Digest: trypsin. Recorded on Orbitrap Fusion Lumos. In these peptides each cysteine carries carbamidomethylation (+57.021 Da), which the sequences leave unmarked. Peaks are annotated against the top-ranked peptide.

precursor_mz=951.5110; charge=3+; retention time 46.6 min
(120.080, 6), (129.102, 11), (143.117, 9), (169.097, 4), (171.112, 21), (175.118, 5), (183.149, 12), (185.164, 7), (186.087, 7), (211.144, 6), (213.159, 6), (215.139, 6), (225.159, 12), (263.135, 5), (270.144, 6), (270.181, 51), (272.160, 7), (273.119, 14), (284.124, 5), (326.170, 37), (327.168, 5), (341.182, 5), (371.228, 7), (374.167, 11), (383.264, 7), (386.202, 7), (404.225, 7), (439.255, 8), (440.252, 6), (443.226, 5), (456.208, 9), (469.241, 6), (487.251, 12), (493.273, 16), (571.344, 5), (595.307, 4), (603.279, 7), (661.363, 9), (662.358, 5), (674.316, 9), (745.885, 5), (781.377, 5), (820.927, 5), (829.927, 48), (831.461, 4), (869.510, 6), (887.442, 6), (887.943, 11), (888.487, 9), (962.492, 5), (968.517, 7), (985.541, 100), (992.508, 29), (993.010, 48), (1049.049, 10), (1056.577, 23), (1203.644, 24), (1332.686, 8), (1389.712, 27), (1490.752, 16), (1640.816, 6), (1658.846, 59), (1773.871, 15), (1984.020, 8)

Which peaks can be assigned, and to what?
175.118 (y1 +R) | 404.225 (y3 +QT) | 661.363 (y5 +KE) | 831.461 (y7 +GI) | 888.487 (y8 +G) | 985.541 (y9 +P) | 493.273 (y9^2+) | 1056.577 (y10 +A) | 1203.644 (y11 +F) | 1332.686 (y12 +E) | 1389.712 (y13 +G) | 1490.752 (y14 +T) | 745.885 (y14^2+) | 1658.846 (y16 +PA) | 829.927 (y16^2+) | 1773.871 (y17 +D) | 887.442 (y17^2+) | 1984.020 (y19 +PI) | 992.508 (y19^2+) | 1049.049 (y20^2+ +L) | 171.112 (b2 +GL) | 270.181 (b3 +V) | 383.264 (b4 +I) | 571.344 (b6 +TS) | 869.510 (b9 +GQL) | 968.517 (y9-NH3) | 820.927 (y16-H2O^2+) | 143.117 (a2) | 169.097 (int(PA)) | 183.149 (int(LP-CO)) | 185.164 (int(LV-CO)) | 186.087 (int(GQ)) | 211.144 (int(LP)) | 213.159 (int(LV)) | 215.139 (int(IT)) | 270.144 (int(PAT)) | 273.119 (int(SGQ)) | 284.124 (int(DPA)) | 326.170 (int(PID)) | 327.168 (int(PATG)) | 371.228 (int(IKE)) | 374.167 (int(TSGQ)) | 386.202 (int(KEQ)) | 439.255 (int(LPID)) | 456.208 (int(PATGE)) | 487.251 (int(KEQT)) | 595.307 (int(PIDPAT)) | 603.279 (int(PATGEF)) | 120.080 (imm F) | 887.943 (y17^2+ iso1) | 993.010 (y19^2+ iso1)

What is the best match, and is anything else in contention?
1) GLVITSGQLPIDPATGEFAPGGIKEQTR - 99%

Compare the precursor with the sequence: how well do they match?
theoretical_mz=951.5099; error=+1.1 ppm.